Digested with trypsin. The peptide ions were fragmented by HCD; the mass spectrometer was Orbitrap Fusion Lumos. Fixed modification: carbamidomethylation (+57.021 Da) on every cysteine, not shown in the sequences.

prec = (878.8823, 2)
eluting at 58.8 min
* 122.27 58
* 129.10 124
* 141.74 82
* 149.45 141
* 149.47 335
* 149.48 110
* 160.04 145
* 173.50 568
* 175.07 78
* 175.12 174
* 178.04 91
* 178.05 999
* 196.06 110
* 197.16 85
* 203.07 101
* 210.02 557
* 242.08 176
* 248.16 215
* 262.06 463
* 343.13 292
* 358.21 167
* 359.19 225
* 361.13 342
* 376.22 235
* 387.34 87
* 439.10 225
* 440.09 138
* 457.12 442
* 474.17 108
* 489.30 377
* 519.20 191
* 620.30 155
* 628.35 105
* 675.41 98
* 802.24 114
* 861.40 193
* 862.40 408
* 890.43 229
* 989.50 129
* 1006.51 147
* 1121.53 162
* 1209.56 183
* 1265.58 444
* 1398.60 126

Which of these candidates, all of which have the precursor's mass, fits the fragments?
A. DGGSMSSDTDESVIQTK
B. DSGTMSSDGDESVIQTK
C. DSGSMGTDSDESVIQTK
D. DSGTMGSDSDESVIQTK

Answer D: DSGTMGSDSDESVIQTK. The number of matched b and y ions is 4 for A, 7 for B, 7 for C and 9 for D.

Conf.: almost certain, 99%
Peak identities: {"129.10": "y1-H2O", "175.07": "a2", "203.07": "b2", "242.08": "b3-H2O", "248.16": "y2", "343.13": "b4-H2O", "358.21": "y3-H2O", "359.19": "y3-NH3", "361.13": "b4", "376.22": "y3", "474.17": "b5-H2O", "489.30": "y4", "675.41": "y6", "1006.51": "y9", "1121.53": "y10", "1265.58": "y12"}